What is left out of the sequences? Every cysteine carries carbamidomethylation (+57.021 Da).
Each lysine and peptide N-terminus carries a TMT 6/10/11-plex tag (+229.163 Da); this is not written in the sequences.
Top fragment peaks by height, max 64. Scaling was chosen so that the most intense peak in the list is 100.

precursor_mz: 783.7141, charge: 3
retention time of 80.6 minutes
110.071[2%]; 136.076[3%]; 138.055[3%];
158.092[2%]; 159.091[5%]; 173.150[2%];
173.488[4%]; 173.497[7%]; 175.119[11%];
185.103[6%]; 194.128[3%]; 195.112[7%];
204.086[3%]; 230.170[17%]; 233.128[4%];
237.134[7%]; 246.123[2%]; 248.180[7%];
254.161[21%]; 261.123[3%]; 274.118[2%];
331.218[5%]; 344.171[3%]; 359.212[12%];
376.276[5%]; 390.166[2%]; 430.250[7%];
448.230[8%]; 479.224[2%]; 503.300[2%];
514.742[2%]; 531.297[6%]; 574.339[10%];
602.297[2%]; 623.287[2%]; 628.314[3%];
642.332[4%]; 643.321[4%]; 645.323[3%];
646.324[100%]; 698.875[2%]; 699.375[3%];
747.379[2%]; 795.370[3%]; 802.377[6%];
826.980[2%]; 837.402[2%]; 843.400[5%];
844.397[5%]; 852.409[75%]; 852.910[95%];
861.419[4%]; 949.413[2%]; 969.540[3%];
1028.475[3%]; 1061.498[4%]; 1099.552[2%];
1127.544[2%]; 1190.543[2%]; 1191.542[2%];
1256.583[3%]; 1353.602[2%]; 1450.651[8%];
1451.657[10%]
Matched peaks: 646.324 -> b4, 852.910 -> y14 2+ M+1, 852.409 -> y14 2+, 254.161 -> int PR, 230.170 -> whole tag, 359.212 -> b1, 175.119 -> y1, 1451.657 -> y12 M+1, 1450.651 -> y12, 448.230 -> y3, 430.250 -> b2, 531.297 -> b3, 159.091 -> immonium W, 331.218 -> a1, 844.397 -> y7-NH3, 643.321 -> int PRPYE, 1061.498 -> y9, 233.128 -> int PY-CO, 861.419 -> y7, 795.370 -> y13-NH3 2+, 628.314 -> b4-H2O, 344.171 -> y2-NH3, 261.123 -> int PY, 136.076 -> immonium Y, 274.118 -> int SW, 246.123 -> int SW-CO, 1353.602 -> y11, 837.402 -> b13 2+, 747.379 -> y6, 1191.542 -> y10 M+1, 158.092 -> y1-NH3, 1190.543 -> y10, 390.166 -> int PYE, 503.300 -> a3
Putative peptide: EATDPRPYEAENAVESWR, probability 99%
Mods: only the fixed ones; Chemical formula: C99[13C]4H154N27[15N]O35; Precursor mass error: -1.3 ppm; Intensity explained: 79%; Backbone bonds with an ion: 13 of 17; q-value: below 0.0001; Order not shown by the fragments: P5-R6, A10-E11, V14-E15, S16-W17

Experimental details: Source species: Sus scrofa domesticus. Conditions of this sample: strain: Large White; material: myocardial tissue. The proteins had been digested by trypsin. Mass spectrometer: Orbitrap Fusion. Fragmentation method: HCD.